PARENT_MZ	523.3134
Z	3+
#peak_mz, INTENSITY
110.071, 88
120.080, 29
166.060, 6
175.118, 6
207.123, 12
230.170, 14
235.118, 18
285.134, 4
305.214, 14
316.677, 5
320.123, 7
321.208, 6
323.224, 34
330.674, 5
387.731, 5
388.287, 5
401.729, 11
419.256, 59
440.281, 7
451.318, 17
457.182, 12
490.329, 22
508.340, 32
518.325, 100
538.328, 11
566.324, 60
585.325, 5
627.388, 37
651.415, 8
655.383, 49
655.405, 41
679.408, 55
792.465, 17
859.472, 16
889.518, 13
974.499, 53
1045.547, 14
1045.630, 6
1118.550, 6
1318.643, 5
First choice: (+304.21)-NFLPHFGK(+304.21) (99%)
Modifications: a TMTpro tag on the N-terminus and a TMTpro tag on K8 | Elemental formula: C63[13C]14H116N14[15N]4O16 | Precursor mass error: +1.0 ppm | Backbone bonds with an ion: 7 of 7 | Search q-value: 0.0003 | Taxon: Mus musculus | Precursor neutral mass: 1566.918 Da
Annotation: 451.318 y1 +K(+304.21) | 508.340 y2 +G | 655.405 y3 +F | 792.465 y4 +H | 889.518 y5 +P | 419.256 b1 +(+304.21)-N | 566.324 b2 +F | 679.408 b3 +L | 490.329 y2-H2O | 538.328 a2 | 651.415 a3 | 207.123 int PH-CO | 235.118 int PH | 285.134 int HF | 110.071 H immonium | 120.080 F immonium | 305.214 cleaved tag

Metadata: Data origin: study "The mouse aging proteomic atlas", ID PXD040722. The sample was obtained from Mus musculus. Sample details: strain: C57BL/6J; genotype: wild type; mixed in run: ages 6, 15, 24 and 30 months. Protease for the digest: trypsin. Spectrometer: Orbitrap Fusion Lumos.